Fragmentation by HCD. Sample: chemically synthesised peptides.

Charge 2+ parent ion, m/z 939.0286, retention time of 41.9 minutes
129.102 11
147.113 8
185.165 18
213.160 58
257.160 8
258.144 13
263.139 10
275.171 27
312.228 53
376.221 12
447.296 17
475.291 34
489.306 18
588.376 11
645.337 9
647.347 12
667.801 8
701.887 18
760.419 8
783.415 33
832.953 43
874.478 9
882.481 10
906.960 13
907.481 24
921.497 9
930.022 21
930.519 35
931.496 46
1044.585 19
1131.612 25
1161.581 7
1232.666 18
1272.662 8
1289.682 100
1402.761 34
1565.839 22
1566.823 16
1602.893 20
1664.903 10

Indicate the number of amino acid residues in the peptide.
17 amino acid residues.

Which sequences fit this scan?
IVVYLGTSLGNITRDQK (99%)

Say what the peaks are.
y12+	1289.68
b2+	213.16
b3+	312.23
y8+	931.50
y15++	832.95
precursor-NH3++	930.52
b4+	475.29
y13+	1402.76
y14++	783.42
y2+	275.17
y10+	1131.61
y14+	1565.84
precursor-H2O++	930.02
b15+	1602.89
y9+	1044.59
y13++	701.89
y11+	1232.67
a2+	185.17
a4+	447.30
y2-NH3+	258.14
y5+	647.35
int(VYL)	376.22
b5+	588.38
y1-H2O+	129.10
y16++	882.48
int(VY)	263.14
y15+	1664.90
y7+	874.48
y12++	645.34
y12-NH3+	1272.66
y2-H2O+	257.16
y1+	147.11

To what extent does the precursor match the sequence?
From the calculated m/z, 939.0282, an error of +0.4 ppm follows.

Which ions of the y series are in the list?
y1, y2, y5, y7, y8, y9, y10, y11, y12, y13, y14, y15 and y16.

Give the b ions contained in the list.
b2, b3, b4, b5 and b15.

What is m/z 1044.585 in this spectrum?
The ion observed at m/z 1044.585 is y9+. It represents the last 9 residues (LGNITRDQK), charge 1+.